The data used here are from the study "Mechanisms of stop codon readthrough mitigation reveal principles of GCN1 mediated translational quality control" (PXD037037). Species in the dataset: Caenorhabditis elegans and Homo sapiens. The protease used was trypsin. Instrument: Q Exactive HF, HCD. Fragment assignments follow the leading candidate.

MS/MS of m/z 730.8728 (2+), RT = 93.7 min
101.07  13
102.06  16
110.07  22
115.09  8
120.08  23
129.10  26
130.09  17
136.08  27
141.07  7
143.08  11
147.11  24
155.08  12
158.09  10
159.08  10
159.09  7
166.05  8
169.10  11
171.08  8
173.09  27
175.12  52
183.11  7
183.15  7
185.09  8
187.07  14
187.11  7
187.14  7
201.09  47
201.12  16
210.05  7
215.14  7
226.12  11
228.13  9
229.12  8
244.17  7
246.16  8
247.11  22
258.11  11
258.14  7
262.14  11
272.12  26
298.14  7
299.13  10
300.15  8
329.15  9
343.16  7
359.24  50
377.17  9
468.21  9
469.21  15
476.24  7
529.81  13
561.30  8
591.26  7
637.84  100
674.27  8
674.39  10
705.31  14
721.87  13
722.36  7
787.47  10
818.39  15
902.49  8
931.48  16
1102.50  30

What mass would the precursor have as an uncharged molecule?
1459.731 Da; that is (m/z − 1.00728) times 2.

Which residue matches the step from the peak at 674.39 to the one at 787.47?
Between the peaks lies a gap of 113.08, matching leucine or isoleucine (L/I), for which the residue mass is 113.08.

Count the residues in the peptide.
13 residues in total.

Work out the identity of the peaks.
  175.12 y1
  359.24 y3
  561.30 y5
  674.39 y6
  787.47 y7
  902.49 y8
  529.81 y9++
  637.84 y11++
  187.07 b2
  674.27 b6
  1102.50 b10
  158.09 y1-NH3
  159.08 a2
  721.87 precursor-H2O++
  722.36 precursor-NH3++
  300.15 internal DAL
  102.06 Imm-E

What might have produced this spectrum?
{"ADSERDILSDALR": 0.99}
Probably mixed in: AEAADALINDVDDK [z=2] - y1 147.11, b2 201.09, y2 262.14, b3 272.12, b4 343.16, y3 377.17, y4 476.24, y5 591.26, y6 705.31, y7 818.39, y8 931.48